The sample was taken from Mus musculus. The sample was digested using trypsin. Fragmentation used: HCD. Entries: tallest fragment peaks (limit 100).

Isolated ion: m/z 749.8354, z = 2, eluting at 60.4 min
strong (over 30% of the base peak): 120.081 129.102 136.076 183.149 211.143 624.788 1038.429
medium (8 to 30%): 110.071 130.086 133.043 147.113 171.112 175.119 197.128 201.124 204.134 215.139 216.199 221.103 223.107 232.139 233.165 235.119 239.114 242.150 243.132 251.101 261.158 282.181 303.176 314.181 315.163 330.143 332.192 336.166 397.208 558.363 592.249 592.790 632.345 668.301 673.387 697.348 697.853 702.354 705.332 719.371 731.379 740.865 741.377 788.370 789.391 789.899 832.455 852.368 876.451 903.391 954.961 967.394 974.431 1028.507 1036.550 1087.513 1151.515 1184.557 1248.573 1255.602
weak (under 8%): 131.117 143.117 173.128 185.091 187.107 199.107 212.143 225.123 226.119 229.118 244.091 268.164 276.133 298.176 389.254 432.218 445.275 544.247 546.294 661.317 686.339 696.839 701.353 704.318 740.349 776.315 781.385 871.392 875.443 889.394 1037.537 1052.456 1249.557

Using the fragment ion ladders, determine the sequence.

The uncharged mass of the precursor at m/z 749.8354 (2+) is 1497.656 Da.

The y series is read from the C-terminus and starts from water plus a proton (19.018):
y1 175.119: +156.101 = R
y2 232.139: +57.020 = G
y3 303.176: +71.037 = A
y4 432.218: +129.042 = E
y5 592.249: +160.031 = C(+57.02)
y6 705.332: +113.083 = L/I
y7 852.368: +147.036 = M(+15.99)
y8 967.394: +115.026 = D
y9 1038.429: +71.035 = A
y10 1151.515: +113.086 = L/I
y11 1248.573: +97.058 = P
From the final y ion to the full peptide (MH+): 250.09 = possibly S + Y (order not shown)

So far the sequence reads <gap 250.09>PLADM(+15.99)LC(+57.02)EAGR, with masses in place of the unread parts. L stands for leucine or isoleucine, which have the same mass.

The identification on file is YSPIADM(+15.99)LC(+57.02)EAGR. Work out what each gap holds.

YS accounts for the 250.09 gap (calc. 250.095).
Its calculated mass is 1497.659 Da, and the precursor gives 1497.656.

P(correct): 99%
Assigned peaks: 175.119 [y1] | 232.139 [y2] | 303.176 [y3] | 432.218 [y4] | 592.249 [y5] | 705.332 [y6] | 852.368 [y7] | 967.394 [y8] | 1038.429 [y9] | 1151.515 [y10] | 1248.573 [y11] | 624.788 [y11^2] | 668.301 [y12^2] | 251.101 [b2] | 788.370 [y7-CH4SO] | 903.391 [y8-CH4SO] | 974.431 [y9-CH4SO] | 1087.513 [y10-CH4SO] | 592.790 [y11-CH4SO^2] | 330.143 [b3-H2O] | 223.107 [a2] | 282.181 [internal PIA] | 298.176 [internal SPI] | 397.208 [internal PIAD] | 133.043 [immonium C(cam)] | 136.076 [immonium Y]